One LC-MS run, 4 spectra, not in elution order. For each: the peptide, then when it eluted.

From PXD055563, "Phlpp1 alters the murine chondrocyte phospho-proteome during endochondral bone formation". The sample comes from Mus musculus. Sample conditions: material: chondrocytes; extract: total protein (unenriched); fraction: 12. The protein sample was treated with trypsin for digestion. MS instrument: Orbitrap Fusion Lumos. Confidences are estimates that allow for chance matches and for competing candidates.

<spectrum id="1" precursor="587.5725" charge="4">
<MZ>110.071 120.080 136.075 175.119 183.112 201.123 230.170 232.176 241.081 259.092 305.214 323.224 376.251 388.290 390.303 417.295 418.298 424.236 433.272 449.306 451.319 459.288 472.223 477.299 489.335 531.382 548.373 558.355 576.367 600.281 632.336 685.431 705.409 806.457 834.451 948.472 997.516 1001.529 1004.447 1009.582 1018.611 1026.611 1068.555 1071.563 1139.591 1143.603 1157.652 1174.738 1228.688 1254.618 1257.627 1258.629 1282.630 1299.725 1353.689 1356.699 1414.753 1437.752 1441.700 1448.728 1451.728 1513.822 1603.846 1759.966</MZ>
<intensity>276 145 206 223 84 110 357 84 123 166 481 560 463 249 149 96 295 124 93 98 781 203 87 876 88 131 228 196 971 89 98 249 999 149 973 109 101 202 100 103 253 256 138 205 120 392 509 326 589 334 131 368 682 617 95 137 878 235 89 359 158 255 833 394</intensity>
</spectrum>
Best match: (tmtpro)-ATVEEVDAAMNARPHK(tmtpro)
Posterior probability: 0.99
Ion assignments: 451.319 y1 +K(tmtpro) | 685.431 y3 +PH | 1026.611 y6 +NAR | 1157.652 y7 +M | 1228.688 y8 +A | 1299.725 y9 +A | 1414.753 y10 +D | 1513.822 y11 +V | 376.251 b1 +(tmtpro)-A | 477.299 b2 +T | 576.367 b3 +V | 705.409 b4 +E | 834.451 b5 +E | 1009.582 y6-NH3 | 459.288 b2-H2O | 558.355 b3-H2O | 449.306 a2 | 548.373 a3 | 806.457 a5 | 183.112 internal TV-H2O | 201.123 internal TV | 241.081 internal EE-H2O | 259.092 internal EE | 110.071 Imm-H | 305.214 cleaved tag
Recorded at 69.0 min

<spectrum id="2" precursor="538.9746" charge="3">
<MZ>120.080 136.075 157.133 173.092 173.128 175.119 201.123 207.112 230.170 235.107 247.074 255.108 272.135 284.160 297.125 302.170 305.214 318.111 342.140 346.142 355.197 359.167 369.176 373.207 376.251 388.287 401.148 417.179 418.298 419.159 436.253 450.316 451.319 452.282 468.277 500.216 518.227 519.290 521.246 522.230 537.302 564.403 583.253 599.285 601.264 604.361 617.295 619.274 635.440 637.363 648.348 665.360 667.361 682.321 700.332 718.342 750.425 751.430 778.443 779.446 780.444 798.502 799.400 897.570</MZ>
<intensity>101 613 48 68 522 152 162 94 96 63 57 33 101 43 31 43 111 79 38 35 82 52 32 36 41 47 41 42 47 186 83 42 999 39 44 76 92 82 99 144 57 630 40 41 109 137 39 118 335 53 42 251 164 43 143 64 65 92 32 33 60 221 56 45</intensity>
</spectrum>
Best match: TVTAMDVVYALK(tmtpro)
Posterior probability: 0.99
Ion assignments: 451.319 y1 +K(tmtpro) | 564.403 y2 +L | 635.440 y3 +A | 798.502 y4 +Y | 897.570 y5 +V | 201.123 b2 +TV | 302.170 b3 +T | 373.207 b4 +A | 619.274 b6 +MD | 718.342 b7 +V | 284.160 b3-H2O | 355.197 b4-H2O | 601.264 b6-H2O | 700.332 b7-H2O | 799.400 b8-H2O | 173.128 a2 | 173.092 internal TA | 207.112 internal YA-CO | 235.107 internal YA | 247.074 internal MD | 318.111 internal AMD | 346.142 internal MDV | 417.179 internal AMDV | 419.159 internal TAMD | 136.075 Imm-Y | 305.214 cleaved tag
Recorded at 107.7 min

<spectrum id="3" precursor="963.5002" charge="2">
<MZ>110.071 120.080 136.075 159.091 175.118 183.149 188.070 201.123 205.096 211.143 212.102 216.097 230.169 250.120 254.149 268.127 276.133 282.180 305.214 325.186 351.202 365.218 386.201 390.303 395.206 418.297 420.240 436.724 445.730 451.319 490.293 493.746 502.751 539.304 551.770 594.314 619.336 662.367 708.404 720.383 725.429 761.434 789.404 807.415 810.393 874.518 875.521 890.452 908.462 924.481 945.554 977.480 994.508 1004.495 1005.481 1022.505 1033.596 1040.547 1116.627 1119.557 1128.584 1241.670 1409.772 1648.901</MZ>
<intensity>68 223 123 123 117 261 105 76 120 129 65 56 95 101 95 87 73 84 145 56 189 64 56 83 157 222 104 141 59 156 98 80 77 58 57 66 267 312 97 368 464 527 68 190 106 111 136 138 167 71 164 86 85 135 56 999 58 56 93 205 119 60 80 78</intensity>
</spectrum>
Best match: (tmtpro)-GQETSTNPIASIFAW
Posterior probability: 0.99
Ion assignments: 205.096 y1 +W | 276.133 y2 +A | 490.293 b2 +(tmtpro)-GQ | 619.336 b3 +E | 720.383 b4 +T | 807.415 b5 +S | 908.462 b6 +T | 1022.505 b7 +N | 1119.557 b8 +P | 789.404 b5-H2O | 890.452 b6-H2O | 1004.495 b7-H2O | 1005.481 b7-NH3 | 994.508 a7 | 282.180 internal PIA | 325.186 internal NPI | 120.080 Imm-F | 159.091 Imm-W | 305.214 cleaved tag
Recorded at 130.2 min

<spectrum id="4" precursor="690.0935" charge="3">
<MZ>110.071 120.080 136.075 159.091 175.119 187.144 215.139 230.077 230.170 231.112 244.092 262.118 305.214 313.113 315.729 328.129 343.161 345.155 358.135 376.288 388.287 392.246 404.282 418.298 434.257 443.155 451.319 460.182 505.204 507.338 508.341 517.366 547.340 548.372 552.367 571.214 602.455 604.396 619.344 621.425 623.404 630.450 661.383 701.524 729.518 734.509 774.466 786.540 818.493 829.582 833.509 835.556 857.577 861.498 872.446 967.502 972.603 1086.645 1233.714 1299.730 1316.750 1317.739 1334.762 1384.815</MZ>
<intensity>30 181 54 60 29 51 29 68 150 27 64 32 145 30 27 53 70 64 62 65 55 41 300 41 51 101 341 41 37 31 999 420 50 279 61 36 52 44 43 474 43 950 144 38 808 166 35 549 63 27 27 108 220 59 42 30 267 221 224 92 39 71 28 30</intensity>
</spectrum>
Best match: (tmtpro)-VLLVGADNFTLLGK(tmtpro)
Posterior probability: 0.99
Ion assignments: 451.319 y1 +K(tmtpro) | 508.341 y2 +G | 621.425 y3 +L | 734.509 y4 +L | 835.556 y5 +T | 404.282 b1 +(tmtpro)-V | 517.366 b2 +L | 630.450 b3 +L | 729.518 b4 +V | 786.540 b5 +G | 857.577 b6 +A | 972.603 b7 +D | 1086.645 b8 +N | 1233.714 b9 +F | 1334.762 b10 +T | 604.396 y3-NH3 | 1316.750 b10-H2O | 1317.739 b10-NH3 | 376.288 a1 | 602.455 a3 | 701.524 a4 | 829.582 a6 | 187.144 internal TL-CO | 215.139 internal TL | 230.077 internal DN | 244.092 internal GAD | 262.118 internal NF | 343.161 internal VGAD | 358.135 internal GADN | 120.080 Imm-F | 305.214 cleaved tag
Recorded at 120.3 min